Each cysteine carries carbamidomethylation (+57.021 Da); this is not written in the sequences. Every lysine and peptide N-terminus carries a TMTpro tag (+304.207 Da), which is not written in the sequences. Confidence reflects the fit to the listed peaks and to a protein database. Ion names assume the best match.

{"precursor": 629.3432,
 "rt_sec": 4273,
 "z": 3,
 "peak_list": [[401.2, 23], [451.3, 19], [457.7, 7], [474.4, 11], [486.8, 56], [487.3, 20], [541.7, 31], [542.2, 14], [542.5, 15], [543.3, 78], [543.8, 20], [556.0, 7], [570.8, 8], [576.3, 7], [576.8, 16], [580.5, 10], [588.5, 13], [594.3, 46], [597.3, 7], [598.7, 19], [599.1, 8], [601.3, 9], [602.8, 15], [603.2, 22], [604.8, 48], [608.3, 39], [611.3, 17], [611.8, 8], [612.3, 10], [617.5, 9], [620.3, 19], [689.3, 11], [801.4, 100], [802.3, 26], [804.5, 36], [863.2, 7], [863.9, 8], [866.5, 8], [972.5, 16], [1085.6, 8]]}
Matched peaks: y7+ (801.4), y7++ (401.2), y8++ (457.7), y10++ (541.7), y11++ (599.1), b3+ (576.3), b4+ (689.3), b5+ (804.5), b6++ (451.3), b7+ (972.5), b7++ (486.8), b8+ (1085.6), b8++ (543.3), y7+ isotope (802.3)
Candidate: TVALDPALPDEDAVR (90%)
Mods: only the fixed ones; Molecular formula: C76[13C]7H137N19[15N]2O28; Calculated mass: 1885.0117 Da; Precursor mass error: -2.1 ppm; Share of listed intensity explained: 50%; Backbone bonds with an ion: 6 of 14; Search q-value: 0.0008; Protein: Isopenicillin N-epimerase (KY5_0714, A0A291Q2A3); Position in protein: 160-174; Organism: Streptomyces formicae; Precursor neutral mass: 1885.008 Da; Order taken from the database: T1-A3, P9-R15

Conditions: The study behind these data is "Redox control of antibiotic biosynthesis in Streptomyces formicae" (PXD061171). The sample is from Streptomyces formicae. Sample details: material: whole-cell biomass; medium: SFM agar; time: 5 days growth. Peptides were produced with trypsin as the protease. Instrument: Orbitrap Eclipse; fragmentation: CID. The fragment scans are low resolution (about ±0.5 m/z).